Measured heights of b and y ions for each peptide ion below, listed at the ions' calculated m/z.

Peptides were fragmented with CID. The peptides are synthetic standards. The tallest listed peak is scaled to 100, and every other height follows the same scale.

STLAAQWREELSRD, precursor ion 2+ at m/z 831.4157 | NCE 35
290.15 1 y2
302.17 2 b3
373.21 3 b4
377.18 4 y3
444.25 3 b5
452.73 1 y7^2+
490.26 25 y4
545.77 2 y8^2+
572.30 2 b6
586.79 1 b10^2+
609.80 3 y9^2+
619.30 19 y5
643.33 2 b11^2+
645.32 7 y10^2+
680.83 11 y11^2+
737.38 6 y12^2+
748.35 14 y6
758.38 4 b7
764.90 100 b13^2+
787.90 4 y13^2+
904.45 2 y7
914.48 11 b8
1043.53 19 b9
1090.53 2 y8
1172.57 33 b10
1285.65 12 b11
1372.69 5 b12

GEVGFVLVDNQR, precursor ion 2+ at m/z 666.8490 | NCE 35
286.14 6 b3
303.18 5 y2
343.16 3 b4
417.22 26 y3
490.23 22 b5
524.28 2 y9^2+
532.25 86 y4
573.82 32 y10^2+
589.30 50 b6
631.32 74 y5
638.34 2 y11^2+
702.38 46 b7
744.40 100 y6
801.45 59 b8
843.47 57 y7
916.48 16 b9
990.54 11 y8
1030.52 6 b10
1047.56 26 y9
1146.63 2 y10
1158.58 5 b11

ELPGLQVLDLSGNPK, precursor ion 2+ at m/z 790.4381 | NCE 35
415.23 2 y4
502.26 3 y5
510.29 1 b5
615.35 2 y6
669.37 100 y13^2+
730.37 5 y7
737.42 2 b7
843.46 6 y8
850.50 2 b8
942.53 5 y9
1070.58 6 y10
1078.61 1 b10
1336.71 1 b13
1337.74 3 y13

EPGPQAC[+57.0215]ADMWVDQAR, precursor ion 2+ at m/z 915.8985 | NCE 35
374.21 19 y3
489.24 71 y4
509.24 10 b5
510.73 5 y8^2+
546.25 14 y9^2+
580.27 10 b6
588.31 48 y5
725.81 14 y12^2+
740.30 10 b7
774.39 100 y6
802.85 90 y14^2+
811.34 10 b8
851.38 71 y15^2+
905.43 24 y7
1020.46 48 y8
1057.41 10 b10
1091.49 57 y9
1243.49 10 b11
1251.52 81 y10
1322.56 48 y11
1342.56 24 b12
1457.58 5 b13
1585.64 5 b14

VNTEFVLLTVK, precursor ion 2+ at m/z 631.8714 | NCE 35
214.12 17 b2
246.18 7 y2
315.17 11 b3
347.23 47 y3
444.21 13 b4
460.31 41 y4
525.32 6 y9^2+
573.40 42 y5
582.34 7 y10^2+
591.28 11 b5
672.47 37 y6
690.35 12 b6
803.43 18 b7
819.53 63 y7
916.51 32 b8
948.58 26 y8
1017.56 9 b9
1049.62 100 y9
1116.63 2 b10
1163.67 9 y10

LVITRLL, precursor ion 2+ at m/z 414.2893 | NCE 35
213.16 40 b2
308.21 6 y5^2+
326.24 5 b3
348.74 2 b6^2+
401.29 3 y3
427.29 2 b4
502.33 15 y4
583.39 2 b5
615.42 100 y5
696.48 5 b6
714.49 2 y6

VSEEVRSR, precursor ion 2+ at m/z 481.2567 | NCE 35
175.12 30 y1
187.11 13 b2
259.16 100 y4^2+
262.15 27 y2
316.15 3 b3
323.69 93 y5^2+
388.21 43 y6^2+
394.20 7 b7^2+
418.25 17 y3
431.72 100 y7^2+
445.19 27 b4
517.32 30 y4
544.26 3 b5
646.36 10 y5
700.36 23 b6
775.41 10 y6
787.39 27 b7
862.44 7 y7

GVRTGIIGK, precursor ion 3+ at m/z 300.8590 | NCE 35
147.11 8 y1
157.10 11 b2
159.11 28 y3^2+
204.13 31 y2
215.65 8 y4^2+
236.14 7 b5^2+
244.17 3 y5^2+
292.68 75 b6^2+
294.69 78 y6^2+
313.20 3 b3
317.22 100 y3
349.22 18 b7^2+
372.74 80 y7^2+
377.73 4 b8^2+
414.25 3 b4
422.27 22 y8^2+
430.30 7 y4
471.27 10 b5
487.32 2 y5
584.35 9 b6

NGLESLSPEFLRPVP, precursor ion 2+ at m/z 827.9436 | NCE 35
312.19 7 y3
414.20 1 b4
468.29 9 y4
501.23 9 b5
581.38 11 y5
614.31 7 b6
621.35 2 y11^2+
672.35 6 b12^2+
685.87 4 y12^2+
701.35 34 b7
720.88 72 b13^2+
728.45 9 y6
742.41 6 y13^2+
770.92 92 y14^2+
927.44 6 b9
954.54 100 y8
1074.51 3 b10
1154.66 7 y10
1187.59 9 b11
1241.69 4 y11
1343.70 14 b12
1440.75 2 b13

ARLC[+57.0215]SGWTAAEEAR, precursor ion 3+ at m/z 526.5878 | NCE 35
175.12 4 y1
246.16 12 y2
288.14 4 y5^2+
323.66 14 y6^2+
374.19 30 y7^2+
375.20 21 y3
416.20 32 b7^2+
466.72 35 b8^2+
467.22 32 y8^2+
495.74 4 y9^2+
501.26 4 b4
502.24 100 b9^2+
504.24 60 y4
537.76 47 b10^2+
575.28 86 y5
588.29 5 b5
602.28 26 b11^2+
645.31 11 b6
646.32 42 y6
666.80 23 b12^2+
675.81 4 y12^2+
702.32 14 b13^2+
747.36 25 y7
831.39 19 b7
932.44 9 b8
933.44 4 y8
1003.48 2 b9

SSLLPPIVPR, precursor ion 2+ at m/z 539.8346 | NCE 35
175.12 1 y1
272.17 2 y2
288.16 18 b3
339.72 41 y6^2+
371.24 3 y3
396.26 4 y7^2+
401.24 56 b4
498.29 2 b5
581.38 3 y5
678.43 100 y6
708.43 3 b7
791.51 6 y7
807.50 2 b8

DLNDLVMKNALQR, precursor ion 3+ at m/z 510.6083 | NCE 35
229.12 7 b2
303.18 3 y2
365.22 3 y6^2+
416.26 8 y3
430.74 5 y7^2+
458.19 2 b4
465.24 1 b8^2+
480.28 5 y8^2+
487.30 3 y4
522.26 1 b9^2+
536.82 5 y9^2+
557.78 3 b10^2+
571.27 1 b5
594.33 10 y10^2+
601.34 4 y5
614.32 1 b11^2+
651.35 100 y11^2+
670.34 2 b6
801.38 1 b7

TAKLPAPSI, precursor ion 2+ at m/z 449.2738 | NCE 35
132.10 1 y1
173.09 19 b2
219.13 4 y2
301.19 6 b3
316.19 81 y3
340.21 23 b7^2+
383.73 40 b8^2+
387.22 6 y4
414.27 20 b4
484.28 20 y5
511.32 6 b5
582.36 100 b6
597.36 11 y6
679.41 3 b7
725.46 56 y7
766.45 14 b8
796.49 1 y8

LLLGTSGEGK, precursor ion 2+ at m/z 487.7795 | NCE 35
204.13 2 y2
227.18 39 b2
340.26 10 b3
374.70 13 y8^2+
390.20 3 y4
397.28 3 b4
431.24 2 y9^2+
477.23 4 y5
498.33 2 b5
578.28 7 y6
585.36 2 b6
635.30 39 y7
748.38 100 y8
771.42 3 b8
861.47 3 y9